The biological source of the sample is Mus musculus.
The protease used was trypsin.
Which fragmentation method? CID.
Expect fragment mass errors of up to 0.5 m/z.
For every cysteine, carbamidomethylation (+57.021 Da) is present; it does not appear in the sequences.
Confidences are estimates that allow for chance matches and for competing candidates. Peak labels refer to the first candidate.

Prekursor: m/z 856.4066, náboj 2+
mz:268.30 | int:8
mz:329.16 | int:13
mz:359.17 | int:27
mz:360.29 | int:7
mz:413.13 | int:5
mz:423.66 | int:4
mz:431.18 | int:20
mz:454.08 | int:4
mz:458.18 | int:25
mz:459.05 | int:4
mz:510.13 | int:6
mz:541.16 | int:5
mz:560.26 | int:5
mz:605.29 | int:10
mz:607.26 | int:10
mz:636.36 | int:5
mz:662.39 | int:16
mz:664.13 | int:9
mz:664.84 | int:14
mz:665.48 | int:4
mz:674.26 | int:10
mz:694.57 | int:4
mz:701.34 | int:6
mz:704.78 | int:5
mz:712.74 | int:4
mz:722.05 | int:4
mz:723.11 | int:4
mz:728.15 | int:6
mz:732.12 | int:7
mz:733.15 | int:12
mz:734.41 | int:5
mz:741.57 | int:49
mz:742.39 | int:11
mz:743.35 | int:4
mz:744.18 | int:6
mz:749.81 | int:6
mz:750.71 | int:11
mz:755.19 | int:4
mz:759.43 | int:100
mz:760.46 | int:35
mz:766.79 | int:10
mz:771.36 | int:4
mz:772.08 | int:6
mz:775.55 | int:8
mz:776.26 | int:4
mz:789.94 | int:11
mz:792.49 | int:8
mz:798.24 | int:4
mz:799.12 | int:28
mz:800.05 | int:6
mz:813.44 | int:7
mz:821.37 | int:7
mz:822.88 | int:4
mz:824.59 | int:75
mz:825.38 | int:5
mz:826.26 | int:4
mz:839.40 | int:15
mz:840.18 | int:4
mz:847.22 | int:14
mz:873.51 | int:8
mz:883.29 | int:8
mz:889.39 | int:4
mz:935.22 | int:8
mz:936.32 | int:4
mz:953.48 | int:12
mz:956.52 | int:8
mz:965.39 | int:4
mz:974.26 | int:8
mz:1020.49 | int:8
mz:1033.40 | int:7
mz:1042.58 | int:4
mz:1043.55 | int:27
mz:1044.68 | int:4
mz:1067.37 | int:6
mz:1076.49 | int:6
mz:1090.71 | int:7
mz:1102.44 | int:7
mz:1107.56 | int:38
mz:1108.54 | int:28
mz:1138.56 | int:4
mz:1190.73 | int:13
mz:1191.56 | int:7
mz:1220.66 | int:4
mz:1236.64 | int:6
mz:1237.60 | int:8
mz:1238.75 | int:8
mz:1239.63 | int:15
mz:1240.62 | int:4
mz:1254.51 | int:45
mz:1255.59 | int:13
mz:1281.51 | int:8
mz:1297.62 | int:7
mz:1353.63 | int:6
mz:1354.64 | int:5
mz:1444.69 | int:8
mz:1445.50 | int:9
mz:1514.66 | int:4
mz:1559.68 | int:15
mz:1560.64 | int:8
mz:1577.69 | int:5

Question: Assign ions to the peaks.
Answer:
ion	m/z
y6	759.43
y12++	741.57
y10	1254.51
y9	1107.56
y6 isotope	760.46
y9 isotope	1108.54
y13++	799.12
b3	359.17
b4	458.18
y3	431.18
y5	662.39
b7	839.40
b13	1559.68
p-H2O++	847.22
y10 isotope	1255.59
b8	953.48
y13-H2O++	789.94
b5	605.29
b6-H2O	674.26
b11	1281.51
b13 isotope	1560.64
y10-NH3	1237.60
b12	1444.69
y7	873.51
y2	268.30
y8	1020.49
b7-H2O	821.37
b9-NH3	1033.40
b3 isotope	360.29
y10-H2O	1236.64
y11	1353.63
y11 isotope	1354.64
y3-H2O	413.13
b4 isotope	459.05

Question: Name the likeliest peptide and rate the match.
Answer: DDQVFSM[+15.9949]NPPK[+6.0201]YDK[+6.0201] 99%